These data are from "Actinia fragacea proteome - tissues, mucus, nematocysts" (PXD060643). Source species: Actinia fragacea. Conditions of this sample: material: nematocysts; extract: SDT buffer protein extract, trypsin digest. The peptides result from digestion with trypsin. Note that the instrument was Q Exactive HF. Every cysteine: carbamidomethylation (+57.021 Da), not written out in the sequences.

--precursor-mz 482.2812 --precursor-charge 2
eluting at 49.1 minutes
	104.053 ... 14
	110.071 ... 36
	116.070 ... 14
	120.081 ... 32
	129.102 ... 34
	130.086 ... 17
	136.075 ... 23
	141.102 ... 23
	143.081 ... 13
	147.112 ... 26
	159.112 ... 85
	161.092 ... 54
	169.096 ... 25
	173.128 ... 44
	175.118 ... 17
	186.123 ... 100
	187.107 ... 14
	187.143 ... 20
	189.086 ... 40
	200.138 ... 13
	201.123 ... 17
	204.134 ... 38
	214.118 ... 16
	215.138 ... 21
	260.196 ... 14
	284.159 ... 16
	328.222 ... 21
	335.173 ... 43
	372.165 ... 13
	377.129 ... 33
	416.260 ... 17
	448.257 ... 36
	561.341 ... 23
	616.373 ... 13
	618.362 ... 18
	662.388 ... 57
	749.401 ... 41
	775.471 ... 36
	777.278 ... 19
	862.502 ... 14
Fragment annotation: 104.053 is imm(M), 129.102 is y_1-H2O, 130.086 is y_1-NH3, 147.112 is y_1, 161.092 is a_2, 186.123 is y_2-H2O, 187.107 is y_2-NH3, 189.086 is b_2, 204.134 is y_2, 284.159 is b_3-H2O, 328.222 is int(LTI), 335.173 is y_3, 448.257 is y_4, 561.341 is y_5, 662.388 is y_6, 775.471 is y_7, 862.502 is y_8
Best candidate: TSLTILMGK (confidence 99%)
Chemical formula: C42H78N10O13S; Calculated mass: 962.5471 Da; Backbone bonds with an ion: 8 of 8; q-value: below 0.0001; Stretches of unproven order: none